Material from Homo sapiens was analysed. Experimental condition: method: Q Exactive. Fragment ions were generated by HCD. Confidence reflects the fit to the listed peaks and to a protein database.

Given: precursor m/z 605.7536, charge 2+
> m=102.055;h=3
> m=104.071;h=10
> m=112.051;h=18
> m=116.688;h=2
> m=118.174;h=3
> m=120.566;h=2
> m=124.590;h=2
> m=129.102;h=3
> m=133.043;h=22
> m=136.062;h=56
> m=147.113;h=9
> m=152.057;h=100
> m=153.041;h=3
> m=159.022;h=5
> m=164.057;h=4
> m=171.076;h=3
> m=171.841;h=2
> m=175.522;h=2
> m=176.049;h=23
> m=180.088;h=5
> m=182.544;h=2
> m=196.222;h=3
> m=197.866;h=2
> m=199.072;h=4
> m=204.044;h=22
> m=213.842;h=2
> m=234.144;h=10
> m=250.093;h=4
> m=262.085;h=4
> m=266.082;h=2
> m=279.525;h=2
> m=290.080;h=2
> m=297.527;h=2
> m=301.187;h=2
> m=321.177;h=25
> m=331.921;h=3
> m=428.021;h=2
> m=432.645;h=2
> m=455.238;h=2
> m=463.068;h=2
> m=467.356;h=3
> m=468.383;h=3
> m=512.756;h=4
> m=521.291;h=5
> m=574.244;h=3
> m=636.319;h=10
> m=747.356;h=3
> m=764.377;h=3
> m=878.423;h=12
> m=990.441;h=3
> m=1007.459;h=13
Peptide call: [Carbamyl]-C[Carbamidomethyl]ENQDSISSK
Chance of being right: 0.99
PTMs: carbamylation on the N-terminus and carbamidomethylation on C1; Chemical formula: C45H75N15O22S; Calculated mass: 1209.4932 Da; Mass error: -0.4 ppm; Share of listed intensity explained: 38%; Source protein: Albumin (ALB, P02768); Protein positions: 289-298; Residues whose order the peaks leave open: S6-I7
Peak annotations:
102.055 → E immonium
129.102 → y1-H2O
133.043 → C(cam) immonium
147.113 → y1
176.049 → a1
204.044 → b1
234.144 → y2
321.177 → y3
521.291 → y5
636.319 → y6
747.356 → y7-NH3
764.377 → y7
878.423 → y8
990.441 → y9-NH3
1007.459 → y9